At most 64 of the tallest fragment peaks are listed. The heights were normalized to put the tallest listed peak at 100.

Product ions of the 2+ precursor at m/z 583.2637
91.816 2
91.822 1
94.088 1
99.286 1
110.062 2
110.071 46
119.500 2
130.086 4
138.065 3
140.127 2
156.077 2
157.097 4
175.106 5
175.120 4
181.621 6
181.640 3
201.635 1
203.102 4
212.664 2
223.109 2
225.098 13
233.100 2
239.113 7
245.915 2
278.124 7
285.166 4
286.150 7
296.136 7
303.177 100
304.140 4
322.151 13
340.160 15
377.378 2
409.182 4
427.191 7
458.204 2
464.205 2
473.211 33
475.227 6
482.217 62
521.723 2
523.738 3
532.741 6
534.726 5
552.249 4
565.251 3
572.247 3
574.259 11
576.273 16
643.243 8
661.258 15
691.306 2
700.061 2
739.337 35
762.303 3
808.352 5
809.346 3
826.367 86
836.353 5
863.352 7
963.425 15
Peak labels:
175.120 y1 +R
303.177 y2 +Q
475.227 y4 +GD
576.273 y5 +T
739.337 y6 +Y
826.367 y7 +S
963.425 y8 +H
482.217 y8(2+)
532.741 y9(2+) +T
203.102 b2 +TT
340.160 b3 +H
427.191 b4 +S
691.306 b6 +YT
863.352 b8 +GD
285.166 y2-H2O
286.150 y2-NH3
458.204 y4-NH3
808.352 y7-H2O
809.346 y7-NH3
473.211 y8-H2O(2+)
523.738 y9-H2O(2+)
322.151 b3-H2O
409.182 b4-H2O
572.247 b5-H2O
175.106 a2
574.259 prec-H2O(2+)
225.098 internal HS
239.113 internal TH
110.071 imm H
Rank 1: TTHSYTGDQR 99%
Modifications: none
Molecular formula: C47H72N16O19
Monoisotopic mass: 1164.5160 Da
Error: -2.7 ppm
Backbone bonds with an ion: 8 of 9
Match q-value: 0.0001
Observed mass: 1164.513 Da
Order taken from the database: G7-D8

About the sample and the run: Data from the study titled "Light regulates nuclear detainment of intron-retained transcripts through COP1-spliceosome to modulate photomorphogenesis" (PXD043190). Species of origin: Arabidopsis thaliana. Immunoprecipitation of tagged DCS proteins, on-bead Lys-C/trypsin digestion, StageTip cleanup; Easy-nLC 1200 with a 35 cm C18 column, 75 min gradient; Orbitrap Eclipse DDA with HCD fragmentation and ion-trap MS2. Protease: trypsin. The peptide ions were fragmented by HCD.